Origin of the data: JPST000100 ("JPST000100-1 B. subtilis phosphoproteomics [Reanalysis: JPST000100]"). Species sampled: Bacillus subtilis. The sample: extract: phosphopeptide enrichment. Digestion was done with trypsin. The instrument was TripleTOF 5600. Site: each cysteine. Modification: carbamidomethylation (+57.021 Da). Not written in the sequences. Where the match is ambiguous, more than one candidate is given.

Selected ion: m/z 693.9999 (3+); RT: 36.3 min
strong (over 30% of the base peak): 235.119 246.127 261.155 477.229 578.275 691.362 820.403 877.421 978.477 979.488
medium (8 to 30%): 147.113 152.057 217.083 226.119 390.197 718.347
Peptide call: YKPHGVCLM(ox)TGEITSENK
Certainty: 99%
Molecular formula: C88H142N24O30S2; Precursor error: +0.7 ppm; Share of listed intensity explained: 85%; Bonds covered: 9 of 17
Ions assigned:
- y(1), 147.113
- y(2), 261.155
- y(3), 390.197
- y(4), 477.229
- y(5), 578.275
- y(6), 691.362
- y(7), 820.403
- y(8), 877.421
- y(9), 978.477
- internal SE, 217.083
- internal PH, 235.119
- y(9)+i, 979.488